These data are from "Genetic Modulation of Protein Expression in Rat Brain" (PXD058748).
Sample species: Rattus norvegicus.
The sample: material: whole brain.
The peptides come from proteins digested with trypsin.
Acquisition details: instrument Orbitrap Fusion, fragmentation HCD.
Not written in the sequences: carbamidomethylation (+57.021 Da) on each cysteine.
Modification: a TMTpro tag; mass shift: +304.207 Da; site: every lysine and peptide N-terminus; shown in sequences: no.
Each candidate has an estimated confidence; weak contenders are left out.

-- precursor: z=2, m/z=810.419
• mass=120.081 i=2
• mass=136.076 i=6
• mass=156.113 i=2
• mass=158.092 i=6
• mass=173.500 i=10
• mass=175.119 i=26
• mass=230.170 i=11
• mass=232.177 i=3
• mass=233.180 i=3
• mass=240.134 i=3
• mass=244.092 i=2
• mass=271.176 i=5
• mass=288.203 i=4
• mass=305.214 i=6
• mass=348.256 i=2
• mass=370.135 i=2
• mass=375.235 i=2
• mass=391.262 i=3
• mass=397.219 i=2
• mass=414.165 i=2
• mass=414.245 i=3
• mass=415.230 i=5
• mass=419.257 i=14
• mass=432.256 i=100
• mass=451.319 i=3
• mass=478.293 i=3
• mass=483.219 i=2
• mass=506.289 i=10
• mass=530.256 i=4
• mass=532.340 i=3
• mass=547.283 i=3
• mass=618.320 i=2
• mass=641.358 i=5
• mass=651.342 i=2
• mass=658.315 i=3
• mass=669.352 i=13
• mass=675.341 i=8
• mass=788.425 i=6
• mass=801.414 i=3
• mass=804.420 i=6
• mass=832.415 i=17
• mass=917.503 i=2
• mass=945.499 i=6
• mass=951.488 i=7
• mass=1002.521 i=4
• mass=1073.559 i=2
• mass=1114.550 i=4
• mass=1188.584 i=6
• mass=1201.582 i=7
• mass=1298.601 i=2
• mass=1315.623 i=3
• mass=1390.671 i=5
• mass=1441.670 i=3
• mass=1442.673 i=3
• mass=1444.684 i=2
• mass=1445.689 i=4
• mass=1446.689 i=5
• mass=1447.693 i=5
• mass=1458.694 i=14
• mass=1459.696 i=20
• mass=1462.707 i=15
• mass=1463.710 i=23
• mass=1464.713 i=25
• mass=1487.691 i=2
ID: NSYYIGADGSLR
Confidence in the match: 0.99
PTMs: only the fixed ones
Chemical formula: C65[13C]7H111N17[15N]2O23
Calculated mass: 1618.8276 Da
Explained intensity: 63%
Backbone bonds with an ion: 11 of 11
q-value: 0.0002
Neutral mass: 1618.823 Da
Order taken from the database: none
Marked peaks:
imm Y	136.076
y1-NH3+	158.092
y1+	175.119
int(GAD)	244.092
y2-NH3+	271.176
y2+	288.203
whole tag	305.214
y3+	375.235
a1+	391.262
int(SYY)	414.165
y4-H2O+	414.245
y4-NH3+	415.230
b1+	419.257
y4+	432.256
a2+	478.293
b2+	506.289
y5-NH3+	530.256
y5+	547.283
y6+	618.320
a3+	641.358
b3-H2O+	651.342
y7-NH3+	658.315
b3+	669.352
y7+	675.341
y8+	788.425
precursor-H2O++	801.414
a4+	804.420
b4+	832.415
a5+	917.503
b5+	945.499
y9+	951.488
b6+	1002.521
b7+	1073.559
y10+	1114.550
b8+	1188.584
y11+	1201.582